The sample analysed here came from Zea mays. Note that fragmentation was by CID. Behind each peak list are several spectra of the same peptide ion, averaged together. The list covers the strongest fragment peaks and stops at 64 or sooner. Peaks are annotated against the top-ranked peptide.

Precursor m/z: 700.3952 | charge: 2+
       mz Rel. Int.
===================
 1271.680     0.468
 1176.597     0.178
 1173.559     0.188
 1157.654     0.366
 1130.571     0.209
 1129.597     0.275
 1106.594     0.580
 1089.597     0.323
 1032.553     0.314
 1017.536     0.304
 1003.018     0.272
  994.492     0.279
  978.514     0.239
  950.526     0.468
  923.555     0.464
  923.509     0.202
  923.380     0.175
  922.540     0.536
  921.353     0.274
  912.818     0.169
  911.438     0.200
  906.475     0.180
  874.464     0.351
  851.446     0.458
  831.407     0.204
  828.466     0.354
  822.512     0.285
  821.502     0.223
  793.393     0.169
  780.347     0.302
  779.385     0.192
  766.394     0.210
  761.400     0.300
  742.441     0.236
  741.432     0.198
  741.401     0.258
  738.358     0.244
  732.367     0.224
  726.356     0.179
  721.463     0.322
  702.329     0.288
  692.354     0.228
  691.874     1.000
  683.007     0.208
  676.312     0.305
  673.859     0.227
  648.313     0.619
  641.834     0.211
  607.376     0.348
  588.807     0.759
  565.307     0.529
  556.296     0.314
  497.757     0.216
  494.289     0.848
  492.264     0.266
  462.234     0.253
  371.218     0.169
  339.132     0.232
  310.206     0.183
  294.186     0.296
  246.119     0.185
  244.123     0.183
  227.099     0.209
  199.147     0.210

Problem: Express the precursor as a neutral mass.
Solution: M = (m/z − 1.00728) × 2 = 1398.776 Da.

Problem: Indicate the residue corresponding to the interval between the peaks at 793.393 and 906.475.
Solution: The two peaks differ by 113.082; this matches leucine or isoleucine (L/I), residue mass 113.084.

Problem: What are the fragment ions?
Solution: 294.19 is y2 +FK; 494.29 is y4 +SI; 607.38 is y5 +I; 821.50 is y7 +TI; 922.54 is y8 +T; 1271.68 is y11 +DSF; 244.12 is b2 +KD; 793.39 is b7; 906.48 is b8 +I; 1106.59 is b10 +SI; 227.10 is b2-NH3; 1089.60 is b10-NH3; 691.87 is precursor-NH3(2+); 923.56 is y8+i

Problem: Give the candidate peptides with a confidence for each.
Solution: KDSFTTIISIFK, 99%

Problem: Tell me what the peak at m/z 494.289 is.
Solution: The peak at m/z 494.289 belongs to y4, i.e. the last 4 residues (SIFK), charge 1+.

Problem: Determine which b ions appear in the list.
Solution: b2, b7, b8 and b10.